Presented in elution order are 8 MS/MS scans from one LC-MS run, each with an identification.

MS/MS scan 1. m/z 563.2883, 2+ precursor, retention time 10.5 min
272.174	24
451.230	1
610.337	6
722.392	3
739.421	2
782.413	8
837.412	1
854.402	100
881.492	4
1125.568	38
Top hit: (ac)-SDAAPVRDPR (strong, 90%)
Formula: C46H76N16O17
Share of listed intensity explained: 91%
Bond coverage: 3 of 9
Peak annotations: 854.402 b8, 1125.568 p, 272.174 y2, 881.492 y8, 722.392 y6-NH3, 739.421 y6

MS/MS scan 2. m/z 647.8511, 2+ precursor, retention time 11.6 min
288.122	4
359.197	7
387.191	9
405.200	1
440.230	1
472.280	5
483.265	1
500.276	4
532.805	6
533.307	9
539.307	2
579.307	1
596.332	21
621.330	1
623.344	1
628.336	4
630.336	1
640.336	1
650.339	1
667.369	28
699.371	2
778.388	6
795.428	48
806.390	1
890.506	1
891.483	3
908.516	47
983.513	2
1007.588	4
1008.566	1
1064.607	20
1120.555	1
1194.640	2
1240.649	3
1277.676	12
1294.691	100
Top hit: TEGVIQAGNLHR (very strong, 99%)
Formula: C54H91N19O18
Share of listed intensity explained: 87%
Bond coverage: 7 of 11
Peak annotations: 1294.691 p, 795.428 y7, 908.516 y8, 667.369 y6, 596.332 y5, 1064.607 y10, 387.191 b4, 359.197 a4, 532.805 y10++, 472.280 a5, 288.122 b3, 1007.588 y9, 500.276 b5, 628.336 b6, 891.483 y8-NH3, 699.371 b7, 539.307 y4, 650.339 y6-NH3, 579.307 y5-NH3

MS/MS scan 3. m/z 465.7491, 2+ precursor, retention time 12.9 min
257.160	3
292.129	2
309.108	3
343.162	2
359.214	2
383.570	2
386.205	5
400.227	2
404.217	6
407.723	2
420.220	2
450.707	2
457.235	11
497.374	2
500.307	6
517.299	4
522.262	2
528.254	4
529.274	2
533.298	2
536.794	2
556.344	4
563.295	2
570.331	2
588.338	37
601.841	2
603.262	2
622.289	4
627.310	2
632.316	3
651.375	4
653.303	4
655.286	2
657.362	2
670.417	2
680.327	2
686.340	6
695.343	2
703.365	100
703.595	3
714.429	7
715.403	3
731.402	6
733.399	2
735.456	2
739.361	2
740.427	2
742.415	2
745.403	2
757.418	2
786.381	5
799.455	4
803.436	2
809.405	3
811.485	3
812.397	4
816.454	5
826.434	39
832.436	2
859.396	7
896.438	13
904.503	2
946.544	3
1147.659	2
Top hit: NLDALEQK (very strong, 99%)
Formula: C39H67N11O15
Share of listed intensity explained: 48%
Bond coverage: 5 of 7
Peak annotations: 703.365 y6, 588.338 y5, 457.235 p-NH3++, 686.340 y6-NH3, 404.217 y3, 816.454 y7, 386.205 y3-H2O, 517.299 y4, 257.160 y2-H2O, 343.162 b3, 570.331 y5-H2O

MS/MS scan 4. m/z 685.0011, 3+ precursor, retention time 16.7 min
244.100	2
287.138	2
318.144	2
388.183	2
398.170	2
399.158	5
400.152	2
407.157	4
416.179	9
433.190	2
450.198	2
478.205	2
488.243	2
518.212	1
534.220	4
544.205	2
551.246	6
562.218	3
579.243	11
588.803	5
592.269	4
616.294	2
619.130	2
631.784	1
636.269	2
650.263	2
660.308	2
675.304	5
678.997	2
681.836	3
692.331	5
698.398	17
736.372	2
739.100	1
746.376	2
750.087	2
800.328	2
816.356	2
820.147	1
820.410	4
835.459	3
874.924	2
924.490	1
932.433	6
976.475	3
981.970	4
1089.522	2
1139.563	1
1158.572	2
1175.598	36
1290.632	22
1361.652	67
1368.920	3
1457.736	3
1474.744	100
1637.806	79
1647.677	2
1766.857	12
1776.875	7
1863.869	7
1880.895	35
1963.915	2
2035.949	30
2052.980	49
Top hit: TANEYIADPENHPLGQQR (very strong, 99%)
Formula: C87H133N27O31
Share of listed intensity explained: 82%
Bond coverage: 10 of 17
Peak annotations: 1474.744 y13, 1637.806 y14, 1361.652 y12, 2052.980 p, 1175.598 y10, 1880.895 y16, 1290.632 y11, 698.398 y6, 1766.857 y15, 579.243 b5, 416.179 b4, 1863.869 y16-NH3, 551.246 a5, 932.433 y16-NH3++, 692.331 b6, 675.304 b6-NH3, 399.158 b4-NH3, 407.157 NEY internal, 562.218 b5-NH3, 1457.736 y13-NH3, 835.459 y7, 976.475 y17++, 388.183 a4, 1158.572 y10-NH3, 398.170 b4-H2O, 478.205 PENH internal, 874.924 y15-H2O++, 287.138 b3, 678.997 p-H2O+++

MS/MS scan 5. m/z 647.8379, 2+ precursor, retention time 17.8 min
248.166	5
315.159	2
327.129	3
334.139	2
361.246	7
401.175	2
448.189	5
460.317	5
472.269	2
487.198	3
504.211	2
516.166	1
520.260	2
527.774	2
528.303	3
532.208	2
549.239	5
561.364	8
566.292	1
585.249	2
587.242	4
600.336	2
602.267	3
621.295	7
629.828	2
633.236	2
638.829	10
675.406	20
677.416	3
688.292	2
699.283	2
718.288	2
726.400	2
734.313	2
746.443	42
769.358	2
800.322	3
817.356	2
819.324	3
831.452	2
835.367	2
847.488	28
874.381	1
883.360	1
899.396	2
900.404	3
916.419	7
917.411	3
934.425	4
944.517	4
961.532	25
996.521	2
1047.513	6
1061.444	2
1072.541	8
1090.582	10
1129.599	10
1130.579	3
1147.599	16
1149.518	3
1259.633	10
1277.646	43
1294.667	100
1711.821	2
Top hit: FGENTANTVLTK (very strong, 99%)
Formula: C56H91N15O20
Share of listed intensity explained: 70%
Bond coverage: 10 of 11
Peak annotations: 1294.667 p, 746.443 y7, 847.488 y8, 961.532 y9, 675.406 y6, 1147.599 y11, 1129.599 y11-H2O, 638.829 p-H2O++, 1090.582 y10, 561.364 y5, 361.246 y3, 916.419 b9-H2O, 1047.513 b10, 448.189 b4, 549.239 b5, 460.317 y4, 944.517 y9-NH3, 934.425 b9, 1130.579 y11-NH3, 917.411 b9-NH3, 602.267 b6-H2O, 835.367 b8, 817.356 b8-H2O, 334.139 b3, 472.269 y9-H2O++, 532.208 b5-NH3, 734.313 b7

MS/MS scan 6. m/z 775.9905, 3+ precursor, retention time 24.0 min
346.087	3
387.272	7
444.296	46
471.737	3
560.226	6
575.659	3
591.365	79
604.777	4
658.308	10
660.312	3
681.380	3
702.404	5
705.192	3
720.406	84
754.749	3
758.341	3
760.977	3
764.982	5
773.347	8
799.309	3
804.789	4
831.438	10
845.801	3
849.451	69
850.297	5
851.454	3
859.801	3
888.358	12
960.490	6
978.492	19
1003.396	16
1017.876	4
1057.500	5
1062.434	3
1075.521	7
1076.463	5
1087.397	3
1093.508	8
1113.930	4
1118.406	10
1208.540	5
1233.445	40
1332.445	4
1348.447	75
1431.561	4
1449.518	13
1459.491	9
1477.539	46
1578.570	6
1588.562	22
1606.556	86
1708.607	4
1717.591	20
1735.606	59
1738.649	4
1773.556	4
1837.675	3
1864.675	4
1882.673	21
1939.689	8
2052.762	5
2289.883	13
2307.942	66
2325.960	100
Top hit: VKGDEEDDDDDDEEEFGLVR (very strong, 99%)
Formula: C94H140N24O45
Share of listed intensity explained: 78%
Bond coverage: 13 of 19
Peak annotations: 2325.960 p, 1606.556 b14, 720.406 y6, 591.365 y5, 1348.447 b12, 849.451 y7, 1735.606 b15, 444.296 y4, 1233.445 b11, 1588.562 b14-H2O, 1882.673 b16, 1717.591 b15-H2O, 978.492 y8, 1003.396 b9, 888.358 b8, 831.438 y7-H2O, 1118.406 b10, 658.308 b6, 1459.491 b13-H2O, 1939.689 b17, 1093.508 y9, 1075.521 y9-H2O, 387.272 y3, 1578.570 a14, 960.490 y8-H2O, 2052.762 b18, 1208.540 y10, 702.404 y6-H2O, 604.777 y10++, 1017.876 b18-H2O++, 1864.675 b16-H2O, 1113.930 y19++, 346.087 DDD internal, 859.801 b15-NH3++

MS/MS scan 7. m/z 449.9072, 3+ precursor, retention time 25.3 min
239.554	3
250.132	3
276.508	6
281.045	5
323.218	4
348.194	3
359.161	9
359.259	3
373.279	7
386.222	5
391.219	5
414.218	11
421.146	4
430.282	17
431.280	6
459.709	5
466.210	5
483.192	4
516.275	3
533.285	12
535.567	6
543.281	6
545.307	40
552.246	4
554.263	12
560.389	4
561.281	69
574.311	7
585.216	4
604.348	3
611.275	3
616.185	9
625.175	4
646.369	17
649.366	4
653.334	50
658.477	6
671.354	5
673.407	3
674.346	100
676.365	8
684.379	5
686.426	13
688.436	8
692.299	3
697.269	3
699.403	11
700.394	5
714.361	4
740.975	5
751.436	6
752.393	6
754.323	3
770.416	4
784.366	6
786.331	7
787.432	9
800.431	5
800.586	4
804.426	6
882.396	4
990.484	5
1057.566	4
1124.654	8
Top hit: RGEAFLEDALAR (strong, 90%)
Formula: C58H94N18O19
Share of listed intensity explained: 43%
Bond coverage: 5 of 11
Peak annotations: 674.346 y6, 561.281 b5, 545.307 y5, 430.282 y4, 533.285 a5, 414.218 b4, 787.432 y7, 543.281 b5-H2O, 770.416 y7-NH3

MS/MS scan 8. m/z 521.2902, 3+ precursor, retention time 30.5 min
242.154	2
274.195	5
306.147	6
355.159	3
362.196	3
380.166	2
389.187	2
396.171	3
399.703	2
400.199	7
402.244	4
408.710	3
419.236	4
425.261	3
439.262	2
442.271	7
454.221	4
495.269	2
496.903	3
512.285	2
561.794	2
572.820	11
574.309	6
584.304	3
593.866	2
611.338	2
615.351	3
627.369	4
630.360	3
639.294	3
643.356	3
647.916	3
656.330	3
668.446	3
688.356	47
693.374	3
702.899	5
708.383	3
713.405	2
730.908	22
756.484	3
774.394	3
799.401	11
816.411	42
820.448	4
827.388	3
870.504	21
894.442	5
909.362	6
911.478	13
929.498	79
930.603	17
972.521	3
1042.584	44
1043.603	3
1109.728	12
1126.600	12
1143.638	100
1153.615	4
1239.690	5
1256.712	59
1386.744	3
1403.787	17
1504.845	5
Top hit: TGFITILQNHYVR (very strong, 99%)
Formula: C72H112N20O19
Share of listed intensity explained: 68%
Bond coverage: 9 of 12
Peak annotations: 1143.638 y9, 929.498 y7, 1256.712 y10, 688.356 y5, 1042.584 y8, 816.411 y6, 730.908 y12++, 1403.787 y11, 1126.600 y9-NH3, 400.199 y6-NH3++, 574.309 y4, 306.147 b3, 1239.690 y10-NH3, 419.236 b4, 408.710 y6++, 615.351 b6-H2O, 1386.744 y11-NH3

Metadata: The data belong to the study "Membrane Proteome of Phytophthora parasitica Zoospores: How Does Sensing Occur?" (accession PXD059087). The specimen is from Phytophthora nicotianae. Sample details: material: zoospore flagella membrane fraction; time: zoospore stage; medium: V8 liquid medium, then 2% water agar for 7 days, zoospores released in water; extract: membrane-enriched (Mem-PER), SDS-PAGE gel band in-gel tryptic digest. Protein digestion was performed with trypsin. For these measurements the instrument was timsTOF Pro.